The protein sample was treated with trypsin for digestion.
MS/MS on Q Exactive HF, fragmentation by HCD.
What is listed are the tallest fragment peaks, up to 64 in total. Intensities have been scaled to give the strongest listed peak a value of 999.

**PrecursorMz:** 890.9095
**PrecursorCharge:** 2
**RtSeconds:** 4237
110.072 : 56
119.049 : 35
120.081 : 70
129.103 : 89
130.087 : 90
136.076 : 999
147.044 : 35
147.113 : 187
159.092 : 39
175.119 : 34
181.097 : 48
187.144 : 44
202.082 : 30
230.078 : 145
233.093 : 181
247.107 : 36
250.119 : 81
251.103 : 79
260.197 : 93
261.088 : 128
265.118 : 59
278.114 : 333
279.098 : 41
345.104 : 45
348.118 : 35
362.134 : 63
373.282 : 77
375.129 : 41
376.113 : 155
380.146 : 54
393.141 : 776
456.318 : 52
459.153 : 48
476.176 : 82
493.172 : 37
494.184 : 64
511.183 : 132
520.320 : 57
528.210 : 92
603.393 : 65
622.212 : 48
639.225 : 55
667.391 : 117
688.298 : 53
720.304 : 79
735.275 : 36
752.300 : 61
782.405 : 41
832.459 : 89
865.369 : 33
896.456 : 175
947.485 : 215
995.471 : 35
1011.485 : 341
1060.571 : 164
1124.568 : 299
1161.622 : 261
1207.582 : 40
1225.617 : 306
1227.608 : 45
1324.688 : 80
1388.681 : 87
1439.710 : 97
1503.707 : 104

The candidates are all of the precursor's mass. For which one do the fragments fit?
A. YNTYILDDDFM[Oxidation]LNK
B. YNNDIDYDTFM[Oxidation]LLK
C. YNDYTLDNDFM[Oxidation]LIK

Option C: YNDYTLDNDFM[Oxidation]LIK. How many b and y ions match? 3 for A, 7 for B and 13 for C.

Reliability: 99%
Identified fragments: 120.081 (imm F); 129.103 (y1-H2O); 130.087 (y1-NH3); 136.076 (imm Y); 147.113 (y1); 202.082 (internal ND-CO); 230.078 (internal ND); 247.107 (internal YT-H2O); 250.119 (a2); 251.103 (internal DY-CO); 260.197 (y2); 261.088 (b2-NH3); 265.118 (internal YT); 278.114 (b2); 279.098 (internal DY); 345.104 (internal DND); 362.134 (internal DYT-H2O); 373.282 (y3); 375.129 (b3-H2O); 376.113 (b3-NH3); 380.146 (internal DYT); 393.141 (b3); 456.318 (y4-CH4SO); 520.320 (y4); 667.391 (y5); 832.459 (y7-CH4SO); 896.456 (y7); 947.485 (y8-CH4SO); 1011.485 (y8); 1060.571 (y9-CH4SO); 1124.568 (y9); 1161.622 (y10-CH4SO); 1225.617 (y10); 1324.688 (y11-CH4SO); 1388.681 (y11); 1439.710 (y12-CH4SO); 1503.707 (y12)